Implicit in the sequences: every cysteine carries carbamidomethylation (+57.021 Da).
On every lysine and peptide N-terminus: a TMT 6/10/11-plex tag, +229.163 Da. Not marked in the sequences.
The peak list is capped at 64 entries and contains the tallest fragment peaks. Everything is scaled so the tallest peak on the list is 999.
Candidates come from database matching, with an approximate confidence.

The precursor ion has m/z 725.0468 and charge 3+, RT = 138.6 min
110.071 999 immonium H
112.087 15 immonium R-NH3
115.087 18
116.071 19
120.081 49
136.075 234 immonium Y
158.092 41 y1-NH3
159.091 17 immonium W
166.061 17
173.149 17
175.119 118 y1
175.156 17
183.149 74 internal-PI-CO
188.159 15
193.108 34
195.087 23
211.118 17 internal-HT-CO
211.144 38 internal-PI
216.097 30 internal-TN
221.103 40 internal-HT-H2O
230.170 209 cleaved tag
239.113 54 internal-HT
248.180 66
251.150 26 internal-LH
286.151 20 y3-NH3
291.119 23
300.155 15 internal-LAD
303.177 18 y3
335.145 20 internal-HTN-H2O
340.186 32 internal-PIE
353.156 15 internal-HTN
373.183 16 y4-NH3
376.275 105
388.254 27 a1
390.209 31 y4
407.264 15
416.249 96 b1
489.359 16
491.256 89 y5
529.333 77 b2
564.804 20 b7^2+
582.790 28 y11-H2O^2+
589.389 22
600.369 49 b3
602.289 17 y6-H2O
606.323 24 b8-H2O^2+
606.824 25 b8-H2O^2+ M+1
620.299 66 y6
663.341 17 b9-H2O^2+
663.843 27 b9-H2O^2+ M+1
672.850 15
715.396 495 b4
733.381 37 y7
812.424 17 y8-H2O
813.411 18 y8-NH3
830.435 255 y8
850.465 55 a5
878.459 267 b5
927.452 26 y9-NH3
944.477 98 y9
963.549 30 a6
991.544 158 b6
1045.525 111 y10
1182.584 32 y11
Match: WLADYLHTNPIETSGAR, firm, 99%
Modifications: only the fixed ones | Formula: C95[13C]4H150N25[15N]O29 | Bonds covered: 15 of 16 | Protein: Slit homolog 2 protein (Slit2, Q9R1B9) | Measured neutral mass: 2172.119 Da

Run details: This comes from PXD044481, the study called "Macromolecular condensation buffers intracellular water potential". The sample is from Mus musculus. Sample details: material: primary lung fibroblasts; tmt channels: control, hypoosmotic, hyperosmotic, low temperature, high temperature (duplicates) mixed in one run. Digest: trypsin. For these measurements the instrument was Q Exactive and fragmentation was done by HCD.